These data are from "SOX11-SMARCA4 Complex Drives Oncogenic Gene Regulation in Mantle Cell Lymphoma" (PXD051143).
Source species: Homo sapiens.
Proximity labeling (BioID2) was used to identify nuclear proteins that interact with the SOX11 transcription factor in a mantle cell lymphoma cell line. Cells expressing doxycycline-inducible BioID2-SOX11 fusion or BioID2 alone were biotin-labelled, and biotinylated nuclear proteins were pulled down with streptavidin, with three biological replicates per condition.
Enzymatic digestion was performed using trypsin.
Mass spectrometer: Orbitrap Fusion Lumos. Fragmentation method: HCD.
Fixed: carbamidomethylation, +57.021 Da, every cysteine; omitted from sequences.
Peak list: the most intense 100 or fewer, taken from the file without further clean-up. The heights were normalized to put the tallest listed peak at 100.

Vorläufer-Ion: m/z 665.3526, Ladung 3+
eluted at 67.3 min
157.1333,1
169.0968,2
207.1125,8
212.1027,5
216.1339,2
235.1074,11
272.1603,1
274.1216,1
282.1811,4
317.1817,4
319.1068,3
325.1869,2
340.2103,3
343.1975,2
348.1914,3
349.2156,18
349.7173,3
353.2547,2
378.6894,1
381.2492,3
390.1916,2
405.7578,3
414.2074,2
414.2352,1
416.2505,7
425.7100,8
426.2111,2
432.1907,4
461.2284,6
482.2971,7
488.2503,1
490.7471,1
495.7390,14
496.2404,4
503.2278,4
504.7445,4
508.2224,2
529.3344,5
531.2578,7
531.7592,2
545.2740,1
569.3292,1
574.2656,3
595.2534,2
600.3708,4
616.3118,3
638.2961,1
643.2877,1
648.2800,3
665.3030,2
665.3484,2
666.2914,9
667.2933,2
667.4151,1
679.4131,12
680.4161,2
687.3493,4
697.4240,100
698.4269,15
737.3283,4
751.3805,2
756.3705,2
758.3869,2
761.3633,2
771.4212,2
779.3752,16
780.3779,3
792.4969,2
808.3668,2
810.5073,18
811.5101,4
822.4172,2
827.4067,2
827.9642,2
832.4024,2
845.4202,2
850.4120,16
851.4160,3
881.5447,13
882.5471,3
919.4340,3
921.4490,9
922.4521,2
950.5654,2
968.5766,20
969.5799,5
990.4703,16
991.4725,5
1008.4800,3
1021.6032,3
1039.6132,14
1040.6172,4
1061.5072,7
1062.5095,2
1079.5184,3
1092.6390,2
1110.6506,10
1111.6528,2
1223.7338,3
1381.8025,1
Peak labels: -
Interpretation: no peptide assigned